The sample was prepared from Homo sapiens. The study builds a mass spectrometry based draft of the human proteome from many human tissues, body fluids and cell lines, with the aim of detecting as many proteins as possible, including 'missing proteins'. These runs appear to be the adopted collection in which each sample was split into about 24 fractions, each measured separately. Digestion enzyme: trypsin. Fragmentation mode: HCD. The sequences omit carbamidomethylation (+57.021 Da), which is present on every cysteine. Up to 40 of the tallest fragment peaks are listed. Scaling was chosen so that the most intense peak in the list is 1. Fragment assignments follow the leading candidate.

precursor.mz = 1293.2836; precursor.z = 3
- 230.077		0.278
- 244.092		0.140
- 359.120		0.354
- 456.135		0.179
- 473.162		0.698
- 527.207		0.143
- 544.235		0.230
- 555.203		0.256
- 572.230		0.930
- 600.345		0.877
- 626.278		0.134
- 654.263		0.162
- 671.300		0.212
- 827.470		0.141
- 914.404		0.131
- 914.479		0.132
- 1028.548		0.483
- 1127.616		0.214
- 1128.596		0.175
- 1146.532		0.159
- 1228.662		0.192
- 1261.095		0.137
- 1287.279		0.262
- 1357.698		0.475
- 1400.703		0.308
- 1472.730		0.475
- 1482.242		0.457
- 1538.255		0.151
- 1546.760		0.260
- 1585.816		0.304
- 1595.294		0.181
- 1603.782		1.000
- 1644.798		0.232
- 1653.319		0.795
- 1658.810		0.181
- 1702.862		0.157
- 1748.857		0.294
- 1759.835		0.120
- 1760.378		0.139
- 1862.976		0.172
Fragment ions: 600.345: y5, 827.470: y7, 1028.548: y9, 1127.616: y10, 1228.662: y11, 1357.698: y12, 1472.730: y13, 1585.816: y14, 1400.703: y24 2+, 1482.242: y25 2+, 1546.760: y26 2+, 1603.782: y27 2+, 1653.319: y28 2+, 1702.862: y29 2+, 230.077: b2, 359.120: b3, 473.162: b4, 572.230: b5, 671.300: b6, 1146.532: b19 2+, 1538.255: y26-NH3 2+, 1644.798: y28-NH3 2+, 456.135: b4-NH3, 555.203: b5-NH3, 544.235: a5, 1287.279: precursor-NH3 3+, 244.092: int(NE)
Suggested sequence: DNENVVNEYSSELEKHQLYIDETVNSNIPTNLR picked at isotope +1
P(correct): 90%
Mods: none
Elemental formula: C165H258N46O62
Matched intensity: 83%
Cleavages seen: 16 of 32
Protein match: Fibrinogen beta chain (FGB, P02675)
Protein positions: 164-196